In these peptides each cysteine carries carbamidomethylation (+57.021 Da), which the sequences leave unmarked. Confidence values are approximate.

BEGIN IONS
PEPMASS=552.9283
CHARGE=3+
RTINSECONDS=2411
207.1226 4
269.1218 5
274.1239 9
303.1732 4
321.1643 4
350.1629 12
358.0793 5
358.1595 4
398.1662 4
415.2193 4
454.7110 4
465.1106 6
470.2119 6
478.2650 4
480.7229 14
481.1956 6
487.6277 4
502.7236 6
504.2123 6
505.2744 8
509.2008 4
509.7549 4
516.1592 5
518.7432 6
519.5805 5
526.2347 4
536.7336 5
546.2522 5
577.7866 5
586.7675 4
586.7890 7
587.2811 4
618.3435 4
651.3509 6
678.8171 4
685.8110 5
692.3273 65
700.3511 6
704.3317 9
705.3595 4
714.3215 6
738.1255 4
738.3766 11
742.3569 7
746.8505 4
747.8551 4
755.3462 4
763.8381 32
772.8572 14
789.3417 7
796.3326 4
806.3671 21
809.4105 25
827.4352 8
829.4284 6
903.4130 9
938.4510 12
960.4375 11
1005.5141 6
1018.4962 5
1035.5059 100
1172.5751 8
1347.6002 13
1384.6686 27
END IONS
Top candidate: LCPNHPEASFSLER
P(correct): 99%
Theoretical neutral mass: 1655.7726 Da; Precursor mass error: -5.7 ppm; Backbone bonds with an ion: 7 of 13; Precursor neutral mass: 1655.763 Da
Assignments: 274.1239 is b2; 509.7549 is y9-NH3++; 577.7866 is y10-H2O++; 586.7890 is y10++; 651.3509 is y5; 692.3273 is y12++; 738.3766 is y6; 763.8381 is y13-NH3++; 809.4105 is y7; 938.4510 is y8; 1018.4962 is y9-NH3; 1035.5059 is y9; 1172.5751 is y10

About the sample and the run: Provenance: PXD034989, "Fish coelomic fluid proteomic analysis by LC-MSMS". Proteins were proteolysed with trypsin. Analysis was carried out on timsTOF Pro.